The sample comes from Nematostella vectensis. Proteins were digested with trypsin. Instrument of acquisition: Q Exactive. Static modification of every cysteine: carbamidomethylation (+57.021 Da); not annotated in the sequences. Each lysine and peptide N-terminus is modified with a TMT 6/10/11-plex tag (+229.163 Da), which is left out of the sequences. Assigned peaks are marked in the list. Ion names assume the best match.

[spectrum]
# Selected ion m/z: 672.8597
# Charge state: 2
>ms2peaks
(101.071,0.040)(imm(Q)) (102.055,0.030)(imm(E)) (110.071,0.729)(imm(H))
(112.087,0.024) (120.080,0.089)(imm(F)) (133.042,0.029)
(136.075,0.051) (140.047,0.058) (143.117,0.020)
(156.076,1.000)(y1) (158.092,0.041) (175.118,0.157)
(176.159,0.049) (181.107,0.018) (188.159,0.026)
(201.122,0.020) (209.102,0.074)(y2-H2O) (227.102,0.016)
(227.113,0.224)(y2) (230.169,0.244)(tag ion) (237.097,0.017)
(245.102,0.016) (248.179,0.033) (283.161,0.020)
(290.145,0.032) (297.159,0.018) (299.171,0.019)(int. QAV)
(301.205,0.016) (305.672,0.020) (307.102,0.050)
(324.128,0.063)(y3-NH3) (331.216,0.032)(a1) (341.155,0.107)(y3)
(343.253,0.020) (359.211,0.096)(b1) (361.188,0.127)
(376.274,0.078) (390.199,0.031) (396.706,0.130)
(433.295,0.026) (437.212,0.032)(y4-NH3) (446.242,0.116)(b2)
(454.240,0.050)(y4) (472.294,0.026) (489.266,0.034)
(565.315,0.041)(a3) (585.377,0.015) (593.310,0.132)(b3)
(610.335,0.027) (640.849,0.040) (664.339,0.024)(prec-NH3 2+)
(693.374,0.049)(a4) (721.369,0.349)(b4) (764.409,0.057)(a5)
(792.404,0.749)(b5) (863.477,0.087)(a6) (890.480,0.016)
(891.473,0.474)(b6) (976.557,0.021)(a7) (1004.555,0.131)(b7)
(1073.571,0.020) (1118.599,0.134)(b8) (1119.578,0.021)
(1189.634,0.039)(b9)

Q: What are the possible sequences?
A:
1. ESFQAVINAH (99%)

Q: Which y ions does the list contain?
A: y1, y2, y3 and y4.